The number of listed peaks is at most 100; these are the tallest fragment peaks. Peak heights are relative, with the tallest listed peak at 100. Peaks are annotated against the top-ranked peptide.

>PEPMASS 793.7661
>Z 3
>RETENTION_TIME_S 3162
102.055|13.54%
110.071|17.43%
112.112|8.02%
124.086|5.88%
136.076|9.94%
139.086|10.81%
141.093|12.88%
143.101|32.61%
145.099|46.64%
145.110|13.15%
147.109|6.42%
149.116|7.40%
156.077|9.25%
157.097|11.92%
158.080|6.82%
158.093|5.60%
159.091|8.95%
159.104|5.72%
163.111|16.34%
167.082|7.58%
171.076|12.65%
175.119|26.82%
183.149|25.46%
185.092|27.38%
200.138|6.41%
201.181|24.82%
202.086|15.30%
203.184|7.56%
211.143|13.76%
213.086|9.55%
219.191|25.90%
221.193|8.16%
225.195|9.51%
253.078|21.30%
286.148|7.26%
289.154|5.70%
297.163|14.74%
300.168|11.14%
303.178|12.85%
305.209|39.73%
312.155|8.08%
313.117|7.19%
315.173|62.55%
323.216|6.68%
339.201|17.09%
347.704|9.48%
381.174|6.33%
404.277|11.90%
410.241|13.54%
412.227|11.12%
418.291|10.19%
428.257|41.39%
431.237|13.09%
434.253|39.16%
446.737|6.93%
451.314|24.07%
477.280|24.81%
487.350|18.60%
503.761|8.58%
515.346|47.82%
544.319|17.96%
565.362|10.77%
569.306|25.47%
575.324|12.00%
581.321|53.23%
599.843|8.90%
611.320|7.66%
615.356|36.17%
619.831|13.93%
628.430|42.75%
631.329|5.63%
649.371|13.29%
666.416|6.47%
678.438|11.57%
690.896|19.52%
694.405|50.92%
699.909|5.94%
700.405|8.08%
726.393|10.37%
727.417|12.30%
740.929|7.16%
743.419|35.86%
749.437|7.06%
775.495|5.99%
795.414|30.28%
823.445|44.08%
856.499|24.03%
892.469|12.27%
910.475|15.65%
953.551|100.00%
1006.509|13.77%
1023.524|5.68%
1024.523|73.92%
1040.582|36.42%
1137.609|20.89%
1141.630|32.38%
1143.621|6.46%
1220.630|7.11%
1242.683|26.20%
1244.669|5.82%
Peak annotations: 175.119: y1 | 303.178: y2 | 431.237: y3 | 544.319: y4 | 615.356: y5 | 743.419: y6 | 856.499: y7 | 953.551: y8 | 477.280: y8++ | 1040.582: y9 | 1141.630: y10 | 1242.683: y11 | 434.253: b1 | 581.321: b2 | 694.405: b3 | 823.445: b4 | 910.475: b5 | 1024.523: b6 | 1137.609: b7 | 158.093: y1-NH3 | 286.148: y2-NH3 | 726.393: y6-NH3 | 892.469: b5-H2O | 1006.509: b6-H2O | 1220.630: b8-H2O | 666.416: a3 | 157.097: int SP-CO | 167.082: int SP-H2O | 183.149: int PL-CO | 185.092: int SP | 211.143: int PL | 339.201: int PLQ | 410.241: int PLQA | 102.055: Imm-E | 305.209: cleaved tag
Suggested sequence: (itraq8)-EFIESNLTTSPLQALQQR
Confidence: very high
PTMs: an iTRAQ 8-plex tag on the N-terminus
Theoretical neutral mass: 2378.2748 Da
Precursor mass error: +0.7 ppm
Matched intensity: 49%
Backbone bonds with an ion: 17 of 17
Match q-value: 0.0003
Protein's organism: Penaeus vannamei
Measured neutral mass: 2378.276 Da

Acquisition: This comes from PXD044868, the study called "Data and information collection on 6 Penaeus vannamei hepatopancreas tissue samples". Sample origin: Penaeus vannamei. Conditions of this sample: material: hepatopancreas; treatment: white spot syndrome virus infection; time: 12 h post infection. The protease here was trypsin. Instrument = Q Exactive HF.